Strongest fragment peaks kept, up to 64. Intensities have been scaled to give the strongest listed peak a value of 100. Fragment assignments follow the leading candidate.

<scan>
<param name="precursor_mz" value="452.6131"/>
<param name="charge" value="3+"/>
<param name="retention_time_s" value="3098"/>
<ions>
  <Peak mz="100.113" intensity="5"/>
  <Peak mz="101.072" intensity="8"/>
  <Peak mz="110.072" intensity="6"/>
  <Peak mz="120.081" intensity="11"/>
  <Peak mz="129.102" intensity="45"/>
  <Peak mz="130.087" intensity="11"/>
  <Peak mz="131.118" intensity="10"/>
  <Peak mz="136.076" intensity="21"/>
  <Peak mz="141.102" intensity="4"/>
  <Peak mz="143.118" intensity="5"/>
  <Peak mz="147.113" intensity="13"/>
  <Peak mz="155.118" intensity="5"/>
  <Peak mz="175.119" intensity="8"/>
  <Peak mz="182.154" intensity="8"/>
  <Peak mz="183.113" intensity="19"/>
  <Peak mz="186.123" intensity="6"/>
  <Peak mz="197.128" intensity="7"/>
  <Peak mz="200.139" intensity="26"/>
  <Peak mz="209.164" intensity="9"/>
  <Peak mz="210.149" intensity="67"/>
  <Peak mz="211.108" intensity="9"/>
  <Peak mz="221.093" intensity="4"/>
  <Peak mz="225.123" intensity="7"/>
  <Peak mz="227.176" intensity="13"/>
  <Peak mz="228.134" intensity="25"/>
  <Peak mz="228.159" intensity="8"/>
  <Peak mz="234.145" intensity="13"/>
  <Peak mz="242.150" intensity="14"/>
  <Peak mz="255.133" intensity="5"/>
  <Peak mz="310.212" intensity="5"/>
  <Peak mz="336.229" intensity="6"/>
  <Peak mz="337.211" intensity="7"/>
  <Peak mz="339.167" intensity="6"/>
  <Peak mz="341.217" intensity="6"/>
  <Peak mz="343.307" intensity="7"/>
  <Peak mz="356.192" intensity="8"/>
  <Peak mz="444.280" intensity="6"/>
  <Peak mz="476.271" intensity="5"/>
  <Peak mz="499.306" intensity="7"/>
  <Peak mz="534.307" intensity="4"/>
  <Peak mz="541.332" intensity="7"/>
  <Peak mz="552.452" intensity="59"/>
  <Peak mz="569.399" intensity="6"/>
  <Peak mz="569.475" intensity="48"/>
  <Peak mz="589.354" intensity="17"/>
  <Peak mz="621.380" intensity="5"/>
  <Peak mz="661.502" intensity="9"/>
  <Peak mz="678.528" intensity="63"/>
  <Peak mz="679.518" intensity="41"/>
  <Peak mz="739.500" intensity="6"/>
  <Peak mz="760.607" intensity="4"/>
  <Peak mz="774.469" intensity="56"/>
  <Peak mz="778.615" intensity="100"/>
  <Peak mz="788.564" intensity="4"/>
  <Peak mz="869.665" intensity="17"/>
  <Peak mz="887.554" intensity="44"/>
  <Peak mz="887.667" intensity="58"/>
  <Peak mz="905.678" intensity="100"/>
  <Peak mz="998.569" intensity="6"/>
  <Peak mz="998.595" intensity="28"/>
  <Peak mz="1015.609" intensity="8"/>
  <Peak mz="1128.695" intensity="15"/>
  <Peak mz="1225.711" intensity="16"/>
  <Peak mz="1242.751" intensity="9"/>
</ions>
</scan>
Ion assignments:
147.113,y1
234.145,y2
476.271,y4
589.354,y5
774.469,y7
887.554,y8
444.280,y8++
1015.609,y9
1128.695,y10
1242.751,y11
228.134,b2
341.217,b3
129.102,y1-H2O
130.087,y1-NH3
998.595,y9-NH3
499.306,y9-H2O++
1225.711,y11-NH3
211.108,b2-NH3
200.139,a2
356.192,internal-NLQ
101.072,imm. Q
Call: LNLQIGKLELSK, probability 99%
Formula: C61H110N16O18; Calculated monoisotopic mass: 1354.8184 Da; Precursor mass error: -0.7 ppm; Cleavages seen: 9 of 11; Protein's organism: Candida albicans; Observed mass: 1354.817 Da

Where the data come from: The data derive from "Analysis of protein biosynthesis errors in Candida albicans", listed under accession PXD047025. Species sampled: Candida albicans. The sample: strain: T0; genotype: wild type; material: cells; medium: YPD; time: exponential phase (OD 1.0-1.5). The digest was prepared with trypsin. The measurements were made on Q Exactive.